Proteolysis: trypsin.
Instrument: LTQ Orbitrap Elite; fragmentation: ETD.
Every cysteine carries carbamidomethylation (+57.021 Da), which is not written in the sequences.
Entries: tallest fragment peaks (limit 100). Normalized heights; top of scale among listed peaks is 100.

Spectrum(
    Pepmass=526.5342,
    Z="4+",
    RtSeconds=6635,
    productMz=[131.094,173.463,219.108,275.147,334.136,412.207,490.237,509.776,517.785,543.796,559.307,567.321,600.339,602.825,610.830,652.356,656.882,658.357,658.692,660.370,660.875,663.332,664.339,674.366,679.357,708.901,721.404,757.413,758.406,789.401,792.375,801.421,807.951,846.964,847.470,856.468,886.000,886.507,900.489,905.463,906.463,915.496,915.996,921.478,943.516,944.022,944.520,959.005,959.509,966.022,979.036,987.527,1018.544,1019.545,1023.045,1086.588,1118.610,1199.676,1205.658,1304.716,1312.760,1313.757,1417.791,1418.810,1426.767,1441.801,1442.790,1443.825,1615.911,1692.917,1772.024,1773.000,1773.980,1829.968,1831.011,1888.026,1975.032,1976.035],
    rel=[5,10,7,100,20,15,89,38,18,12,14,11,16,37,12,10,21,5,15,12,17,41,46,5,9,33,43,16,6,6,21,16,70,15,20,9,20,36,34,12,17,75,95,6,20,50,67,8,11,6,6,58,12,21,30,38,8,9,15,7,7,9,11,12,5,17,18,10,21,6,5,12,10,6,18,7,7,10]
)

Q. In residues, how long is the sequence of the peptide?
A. The peptide is 20 residues long.

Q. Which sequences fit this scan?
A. NSDRTPLVSVLLEGPPHSGK (99%)

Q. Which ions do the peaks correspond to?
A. z1 (131.09) | c2 (219.11) | z3 (275.15) | c3 (334.14) | z4 (412.21) | c4 (490.24) | z10++ (509.78) | c10++ (543.80) | z11++ (559.31) | c11++ (600.34) | z12++ (602.83) | z13++ (652.36) | c12++ (656.88) | z19+++ (658.36) | z7 (663.33) | z7+H (664.34) | z14++ (708.90) | c13++ (721.40) | z8 (792.38) | c7 (801.42) | z16++ (807.95) | c16++ (846.96) | c16++ isotope (847.47) | z17++ (886.00) | z17++ isotope (886.51) | c8 (900.49) | z9 (905.46) | z9+H (906.46) | c17++ (915.50) | c17++ isotope (916.00) | y9 (921.48) | z18++ (943.52) | c18++ (959.01) | c18++ isotope (959.51) | c9 (987.53) | z10 (1018.54) | z10+H (1019.55) | c10 (1086.59) | c11 (1199.68) | z12+H (1205.66) | z13+H (1304.72) | c12 (1312.76) | c12 isotope (1313.76) | c13 (1441.80) | z16+H (1615.91) | c16 (1692.92)

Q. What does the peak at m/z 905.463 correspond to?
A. The ion z9 gives the peak at m/z 905.463; it corresponds to the last 9 residues (LEGPPHSGK), charge 1+.

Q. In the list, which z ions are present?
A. z1, z3, z4, z7, z8, z9, z10, z11, z12, z13, z14, z16, z17, z18 and z19.

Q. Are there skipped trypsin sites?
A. 1 left uncut: after R4.

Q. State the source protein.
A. Vesicle-fusing ATPase (Nsf, P46460), residues 530 to 549.